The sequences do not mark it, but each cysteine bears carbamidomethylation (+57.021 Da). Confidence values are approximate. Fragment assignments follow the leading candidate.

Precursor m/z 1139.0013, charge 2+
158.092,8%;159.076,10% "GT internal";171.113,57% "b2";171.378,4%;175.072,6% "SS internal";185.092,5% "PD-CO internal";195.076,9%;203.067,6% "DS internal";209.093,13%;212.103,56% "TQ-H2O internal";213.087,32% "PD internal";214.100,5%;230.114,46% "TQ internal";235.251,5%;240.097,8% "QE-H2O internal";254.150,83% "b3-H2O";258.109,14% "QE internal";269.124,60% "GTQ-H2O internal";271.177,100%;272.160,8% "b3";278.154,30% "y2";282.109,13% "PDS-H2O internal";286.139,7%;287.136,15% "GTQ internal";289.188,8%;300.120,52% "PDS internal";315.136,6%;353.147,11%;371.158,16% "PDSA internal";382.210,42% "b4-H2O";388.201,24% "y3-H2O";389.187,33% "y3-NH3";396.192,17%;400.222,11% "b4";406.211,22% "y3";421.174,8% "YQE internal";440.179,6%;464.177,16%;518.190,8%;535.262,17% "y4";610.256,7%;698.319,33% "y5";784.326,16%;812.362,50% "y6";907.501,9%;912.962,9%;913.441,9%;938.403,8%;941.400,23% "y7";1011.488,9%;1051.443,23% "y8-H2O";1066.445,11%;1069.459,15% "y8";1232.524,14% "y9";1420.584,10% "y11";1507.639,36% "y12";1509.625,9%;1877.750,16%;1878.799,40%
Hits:
#1 LGTQPDSASSTYQENYEQMK	99%
Mods: none
Formula: C95H145N25O38S
Error: -1.0 ppm
Matched intensity: 71%
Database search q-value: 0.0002
Protein: Methylcrotonoyl-CoA carboxylase beta chain, mitochondrial (Mccc2, Q3ULD5)
Location: 31-50
Residues whose order the peaks leave open: L1-G2, P5-A8, S10-T11, M19-K20

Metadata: Species of origin: Mus musculus. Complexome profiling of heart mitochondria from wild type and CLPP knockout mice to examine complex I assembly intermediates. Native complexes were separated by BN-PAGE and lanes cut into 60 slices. The sample: material: heart mitochondria; extract: digitonin, BN-PAGE gel slices. The proteins underwent trypsin digestion. Instrument: Q Exactive. Charge deconvolution was applied to those fragments whose charge was readable.